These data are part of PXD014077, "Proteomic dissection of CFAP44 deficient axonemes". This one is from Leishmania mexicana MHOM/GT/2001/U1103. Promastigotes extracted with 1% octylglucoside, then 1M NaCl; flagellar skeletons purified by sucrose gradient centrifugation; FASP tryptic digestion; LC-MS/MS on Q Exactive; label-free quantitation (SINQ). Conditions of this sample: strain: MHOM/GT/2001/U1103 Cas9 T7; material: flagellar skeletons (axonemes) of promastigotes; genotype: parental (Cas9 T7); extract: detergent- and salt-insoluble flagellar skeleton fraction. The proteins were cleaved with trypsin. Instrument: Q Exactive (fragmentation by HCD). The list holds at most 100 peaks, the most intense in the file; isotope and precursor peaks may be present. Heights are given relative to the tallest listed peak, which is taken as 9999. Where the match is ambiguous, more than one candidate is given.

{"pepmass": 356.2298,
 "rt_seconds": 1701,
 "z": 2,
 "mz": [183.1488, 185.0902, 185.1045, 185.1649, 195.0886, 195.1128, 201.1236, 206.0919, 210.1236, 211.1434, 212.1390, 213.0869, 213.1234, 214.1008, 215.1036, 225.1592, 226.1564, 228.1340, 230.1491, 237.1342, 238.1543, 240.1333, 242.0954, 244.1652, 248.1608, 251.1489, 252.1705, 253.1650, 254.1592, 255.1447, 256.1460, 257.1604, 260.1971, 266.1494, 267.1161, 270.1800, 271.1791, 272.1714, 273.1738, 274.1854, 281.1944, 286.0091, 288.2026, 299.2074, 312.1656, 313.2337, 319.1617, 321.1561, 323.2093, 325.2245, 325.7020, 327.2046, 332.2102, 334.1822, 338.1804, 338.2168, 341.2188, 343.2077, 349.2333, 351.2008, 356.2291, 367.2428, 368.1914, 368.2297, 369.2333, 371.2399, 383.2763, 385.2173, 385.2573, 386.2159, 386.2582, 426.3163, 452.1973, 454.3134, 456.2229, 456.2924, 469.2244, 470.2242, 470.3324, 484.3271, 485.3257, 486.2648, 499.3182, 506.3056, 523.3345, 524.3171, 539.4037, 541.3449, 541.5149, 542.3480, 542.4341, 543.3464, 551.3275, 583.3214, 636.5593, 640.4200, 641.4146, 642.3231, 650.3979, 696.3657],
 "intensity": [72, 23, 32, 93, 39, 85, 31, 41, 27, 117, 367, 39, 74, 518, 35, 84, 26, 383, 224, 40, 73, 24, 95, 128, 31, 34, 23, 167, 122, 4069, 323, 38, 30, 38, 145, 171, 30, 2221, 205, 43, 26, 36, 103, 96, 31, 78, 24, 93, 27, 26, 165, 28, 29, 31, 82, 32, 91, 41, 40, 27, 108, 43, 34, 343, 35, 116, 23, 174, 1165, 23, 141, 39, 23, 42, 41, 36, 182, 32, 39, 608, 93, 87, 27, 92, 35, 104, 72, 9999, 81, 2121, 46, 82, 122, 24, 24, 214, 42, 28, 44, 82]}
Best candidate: AVGVIPR 99%
Modifications: none
Formula: C32H58N10O8
Theoretical neutral mass: 710.4439 Da
Precursor error: +1.6 ppm
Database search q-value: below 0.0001
From protein: Dynein heavy chain (LMXM_28_2880, E9B0B0)
Taxon: Leishmania mexicana
Measured neutral mass: 710.445 Da
Order not fixed by the main ion series: P6-R7
Fragment matches: [(183.1488, "int. IP-CO"), (210.1236, "b3-H2O"), (211.1434, "int. IP"), (228.1340, "b3"), (254.1592, "y2-H2O"), (255.1447, "y2-NH3"), (256.1460, "y2-NH3 13C"), (270.1800, "int. GVI"), (271.1791, "y5++"), (272.1714, "y2"), (273.1738, "y2 13C"), (299.2074, "a4"), (327.2046, "b4"), (356.2291, "p++"), (367.2428, "y3-H2O"), (368.2297, "y3-NH3"), (369.2333, "y3-NH3 13C"), (385.2573, "y3"), (386.2582, "y3 13C"), (484.3271, "y4"), (485.3257, "y4 13C"), (524.3171, "y5-NH3"), (541.3449, "y5"), (542.3480, "y5 13C"), (543.3464, "y5 13C2"), (640.4200, "y6")]